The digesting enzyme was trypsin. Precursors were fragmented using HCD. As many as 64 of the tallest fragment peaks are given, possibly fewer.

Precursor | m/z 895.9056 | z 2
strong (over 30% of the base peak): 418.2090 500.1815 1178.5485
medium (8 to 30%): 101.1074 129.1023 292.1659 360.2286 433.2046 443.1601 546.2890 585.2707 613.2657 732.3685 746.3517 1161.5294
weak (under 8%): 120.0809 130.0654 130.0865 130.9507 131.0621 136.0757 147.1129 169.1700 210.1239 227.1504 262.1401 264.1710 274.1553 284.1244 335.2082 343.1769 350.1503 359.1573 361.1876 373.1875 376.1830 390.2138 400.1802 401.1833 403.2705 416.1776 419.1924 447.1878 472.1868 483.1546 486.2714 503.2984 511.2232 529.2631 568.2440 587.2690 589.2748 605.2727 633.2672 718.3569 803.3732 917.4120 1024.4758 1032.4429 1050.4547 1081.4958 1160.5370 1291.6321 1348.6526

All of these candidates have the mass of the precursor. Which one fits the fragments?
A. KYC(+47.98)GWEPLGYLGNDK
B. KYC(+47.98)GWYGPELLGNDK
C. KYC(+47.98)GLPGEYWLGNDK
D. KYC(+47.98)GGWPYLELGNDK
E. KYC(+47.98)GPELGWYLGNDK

Choice C (KYC(+47.98)GLPGEYWLGNDK). The b and y ion matches total 10 for A, 10 for B, 15 for C, 10 for D and 10 for E.

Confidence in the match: high
Matched peaks: 101.1074 = a1, 129.1023 = y1-18, 130.0865 = y1-17, 136.0757 = Imm-Y, 147.1129 = y1, 262.1401 = y2, 264.1710 = a2, 274.1553 = b2-18, 284.1244 = internal PGE, 292.1659 = b2, 350.1503 = internal YW, 359.1573 = y3-17, 376.1830 = y3, 400.1802 = internal LGND, 416.1776 = y4-17, 433.2046 = y4, 443.1601 = b3, 447.1878 = internal PGEY, 472.1868 = a4, 483.1546 = b4-17, 500.1815 = b4, 529.2631 = y5-17, 546.2890 = y5, 585.2707 = a5, 613.2657 = b5, 633.2672 = internal PGEYW, 732.3685 = y6, 746.3517 = internal PGEYWL, 1024.4758 = y8, 1081.4958 = y9, 1160.5370 = y10-18, 1161.5294 = y10-17, 1178.5485 = y10, 1291.6321 = y11, 1348.6526 = y12